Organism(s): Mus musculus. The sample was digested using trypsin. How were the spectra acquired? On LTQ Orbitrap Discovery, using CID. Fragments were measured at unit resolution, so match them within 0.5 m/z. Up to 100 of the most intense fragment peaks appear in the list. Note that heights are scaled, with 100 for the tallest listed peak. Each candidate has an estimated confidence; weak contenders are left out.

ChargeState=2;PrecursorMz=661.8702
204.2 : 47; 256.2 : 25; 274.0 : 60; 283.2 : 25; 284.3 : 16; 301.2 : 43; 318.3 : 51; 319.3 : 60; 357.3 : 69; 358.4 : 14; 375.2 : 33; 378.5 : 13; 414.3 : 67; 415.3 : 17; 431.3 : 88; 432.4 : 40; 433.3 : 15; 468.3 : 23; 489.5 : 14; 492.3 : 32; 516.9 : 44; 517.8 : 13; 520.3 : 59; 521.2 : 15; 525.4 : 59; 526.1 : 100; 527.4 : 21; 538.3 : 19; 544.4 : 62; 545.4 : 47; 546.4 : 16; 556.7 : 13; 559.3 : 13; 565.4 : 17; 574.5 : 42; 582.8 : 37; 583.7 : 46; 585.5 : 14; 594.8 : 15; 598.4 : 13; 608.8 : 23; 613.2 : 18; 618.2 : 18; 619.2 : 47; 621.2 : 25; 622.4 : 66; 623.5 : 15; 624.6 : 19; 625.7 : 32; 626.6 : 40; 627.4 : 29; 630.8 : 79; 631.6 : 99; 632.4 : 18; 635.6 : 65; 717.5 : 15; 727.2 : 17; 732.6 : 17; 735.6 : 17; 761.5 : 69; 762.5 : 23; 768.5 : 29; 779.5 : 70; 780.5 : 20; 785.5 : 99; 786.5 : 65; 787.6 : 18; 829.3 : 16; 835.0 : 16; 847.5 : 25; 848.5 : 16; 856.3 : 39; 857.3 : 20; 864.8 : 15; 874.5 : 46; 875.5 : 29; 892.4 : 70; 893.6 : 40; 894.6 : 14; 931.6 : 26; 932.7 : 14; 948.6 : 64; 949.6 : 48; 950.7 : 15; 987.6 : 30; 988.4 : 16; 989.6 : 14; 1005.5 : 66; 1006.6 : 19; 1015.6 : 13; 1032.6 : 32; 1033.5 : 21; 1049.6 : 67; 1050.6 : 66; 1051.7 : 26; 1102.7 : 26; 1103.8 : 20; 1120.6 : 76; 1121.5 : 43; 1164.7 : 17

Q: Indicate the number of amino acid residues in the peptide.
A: 11 residues.

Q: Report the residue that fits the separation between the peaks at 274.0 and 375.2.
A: The match is threonine (T): gap 101.2, residue mass 101.0.

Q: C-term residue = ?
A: Lysine (K).

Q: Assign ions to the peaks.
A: {"204.2": "y(2) +GK", "318.3": "y(3) +N", "431.3": "y(4) +L", "544.4": "y(5) +I", "785.5": "y(7) +KL", "948.6": "y(8) +Y", "1049.6": "y(9) +T", "525.4": "y(9)++", "1164.7": "y(10) +D", "582.8": "y(10)++", "274.0": "b(2) +[Carbamidomethyl]-TD", "375.2": "b(3) +T", "538.3": "b(4) +Y", "892.4": "b(7) +KLI", "1005.5": "b(8) +L", "768.5": "y(7)-NH3", "987.6": "b(8)-H2O", "1102.7": "b(9)-NH3", "786.5": "y(7) iso1", "893.6": "b(7) iso1", "949.6": "y(8) iso1", "988.4": "b(8)-H2O iso1", "1006.6": "b(8) iso1", "1103.8": "b(9)-NH3 iso1"}

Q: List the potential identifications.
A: [Carbamidomethyl]-TDTYKLILNGK (90%)

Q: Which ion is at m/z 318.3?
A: Ion: y(3). m/z: 318.3. Corresponds to the last 3 residues (NGK), charge 1+.